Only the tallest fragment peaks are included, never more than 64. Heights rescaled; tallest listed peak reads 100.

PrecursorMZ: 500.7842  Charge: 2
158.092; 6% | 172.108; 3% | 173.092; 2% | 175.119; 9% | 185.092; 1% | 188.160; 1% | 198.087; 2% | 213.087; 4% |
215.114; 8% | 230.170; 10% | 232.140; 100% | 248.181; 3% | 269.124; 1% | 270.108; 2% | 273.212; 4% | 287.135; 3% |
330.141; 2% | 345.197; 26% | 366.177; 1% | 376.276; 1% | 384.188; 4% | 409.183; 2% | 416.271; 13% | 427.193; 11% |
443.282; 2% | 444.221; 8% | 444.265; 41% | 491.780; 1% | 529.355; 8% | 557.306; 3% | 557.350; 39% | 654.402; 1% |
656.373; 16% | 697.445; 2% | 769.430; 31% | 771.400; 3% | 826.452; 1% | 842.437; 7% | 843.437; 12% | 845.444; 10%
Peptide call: (+229.16)-DVIPDGR (prob. 99%)
Molecular formula: C40[13C]4H74N11[15N]O14 | Monoisotopic mass: 999.5552 Da | Matched intensity: 84% | Backbone bonds with an ion: 6 of 6 | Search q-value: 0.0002 | From protein: Tripeptidyl-peptidase 2 (TppII, Q9V6K1) | Species: Drosophila melanogaster | Observed mass: 999.554 Da
Labelled peaks: [(158.09, "y1-17"), (175.12, "y1"), (185.09, "internal PD-28"), (213.09, "internal PD"), (215.11, "y2-17"), (230.17, "tag ion"), (232.14, "y2"), (270.11, "internal PDG"), (330.14, "y3-17"), (345.20, "b1"), (416.27, "a2"), (427.19, "y4-17"), (444.22, "y4"), (444.27, "b2"), (491.78, "precursor-18(2+)"), (529.36, "a3"), (557.31, "y5"), (557.35, "b3"), (654.40, "b4"), (656.37, "y6"), (769.43, "b5"), (826.45, "b6")]

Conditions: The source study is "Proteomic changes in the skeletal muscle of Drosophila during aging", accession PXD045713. Sample origin: Drosophila melanogaster. The peptides come from proteins digested with trypsin. The spectra come from Orbitrap Fusion, and fragmentation was by HCD.